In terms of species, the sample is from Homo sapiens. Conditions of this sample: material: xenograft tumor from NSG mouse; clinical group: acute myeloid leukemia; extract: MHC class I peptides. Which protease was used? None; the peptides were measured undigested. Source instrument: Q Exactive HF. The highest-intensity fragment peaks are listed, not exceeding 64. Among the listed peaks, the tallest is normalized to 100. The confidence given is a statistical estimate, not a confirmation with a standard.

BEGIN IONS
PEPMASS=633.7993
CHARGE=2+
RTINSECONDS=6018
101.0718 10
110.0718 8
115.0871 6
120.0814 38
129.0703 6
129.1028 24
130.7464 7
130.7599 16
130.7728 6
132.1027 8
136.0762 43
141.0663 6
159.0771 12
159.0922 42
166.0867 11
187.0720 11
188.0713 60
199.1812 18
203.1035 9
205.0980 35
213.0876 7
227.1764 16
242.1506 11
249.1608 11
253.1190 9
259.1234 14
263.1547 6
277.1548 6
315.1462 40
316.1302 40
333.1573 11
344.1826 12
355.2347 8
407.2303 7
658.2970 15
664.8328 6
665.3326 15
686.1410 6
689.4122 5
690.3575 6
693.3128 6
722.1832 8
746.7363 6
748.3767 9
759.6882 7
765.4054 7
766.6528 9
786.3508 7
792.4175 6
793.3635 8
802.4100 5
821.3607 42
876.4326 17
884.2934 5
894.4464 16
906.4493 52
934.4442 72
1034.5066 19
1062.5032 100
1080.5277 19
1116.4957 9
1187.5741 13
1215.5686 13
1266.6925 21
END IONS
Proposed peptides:
* GEWERYIQW	99%
Elemental formula: C60H79N15O16 | Calculated mass: 1265.5829 Da | Precursor mass error: +0.9 ppm | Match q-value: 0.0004 | Protein: Mitotic checkpoint serine/threonine-protein kinase BUB1 (BUB1, O43683) | Protein positions: 25-33 | Species: Homo sapiens
Annotation:
205.10  y1
333.16  y2
765.41  y5
894.45  y6
1080.53  y7
187.07  b2
658.30  b5
821.36  b6
934.44  b7
1062.50  b8
315.15  y2-H2O
316.13  y2-NH3
748.38  y5-NH3
876.43  y6-H2O
159.08  a2
793.36  a6
906.45  a7
1034.51  a8
242.15  int IQ
249.16  int YI-CO
277.15  int YI
101.07  Q immonium
136.08  Y immonium
159.09  W immonium